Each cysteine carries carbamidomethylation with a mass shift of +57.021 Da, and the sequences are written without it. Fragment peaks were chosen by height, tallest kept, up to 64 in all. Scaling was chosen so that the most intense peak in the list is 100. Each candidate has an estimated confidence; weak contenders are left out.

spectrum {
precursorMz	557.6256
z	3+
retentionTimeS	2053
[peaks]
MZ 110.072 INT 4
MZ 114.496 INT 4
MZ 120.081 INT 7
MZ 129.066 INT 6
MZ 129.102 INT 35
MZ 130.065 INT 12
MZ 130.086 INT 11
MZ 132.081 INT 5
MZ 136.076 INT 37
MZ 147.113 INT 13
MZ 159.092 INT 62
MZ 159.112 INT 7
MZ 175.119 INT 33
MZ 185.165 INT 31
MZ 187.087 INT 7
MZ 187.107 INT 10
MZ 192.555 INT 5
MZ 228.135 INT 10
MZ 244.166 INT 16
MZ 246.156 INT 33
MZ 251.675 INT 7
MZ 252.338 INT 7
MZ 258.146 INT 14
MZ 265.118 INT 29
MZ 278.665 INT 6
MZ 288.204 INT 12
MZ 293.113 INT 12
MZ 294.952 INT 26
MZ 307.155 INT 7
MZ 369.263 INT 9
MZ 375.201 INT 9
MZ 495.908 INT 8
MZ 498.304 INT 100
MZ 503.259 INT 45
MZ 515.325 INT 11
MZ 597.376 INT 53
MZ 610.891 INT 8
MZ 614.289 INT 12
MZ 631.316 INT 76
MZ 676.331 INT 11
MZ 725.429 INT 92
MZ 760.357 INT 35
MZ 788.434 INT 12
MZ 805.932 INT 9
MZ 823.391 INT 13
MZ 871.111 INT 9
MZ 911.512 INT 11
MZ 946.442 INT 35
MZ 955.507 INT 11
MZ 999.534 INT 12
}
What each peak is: 159.092: imm(W) | 175.119: y(1) | 228.135: int VQ | 246.156: y(2) | 307.155: y(5)-18^2 | 369.263: b(3) | 375.201: y(3) | 498.304: b(4) | 503.259: y(4) | 597.376: b(5) | 614.289: y(5)-17 | 631.316: y(5) | 725.429: b(6) | 760.357: y(6) | 911.512: b(7) | 946.442: y(7)
Interpretation: RLVEVQWEQQEAR
Chance of being right: 0.99
Formula: C72H115N23O23; Precursor mass error: +0.8 ppm; Bonds covered: 10 of 12; From protein: Apoptosis-enhancing nuclease (AEN, Q8WTP8); Protein positions: 267-279; Organism: Homo sapiens; Observed mass: 1669.855 Da

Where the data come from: The sample analysed here came from Homo sapiens. Tandem mass spectra were obtained by HCD.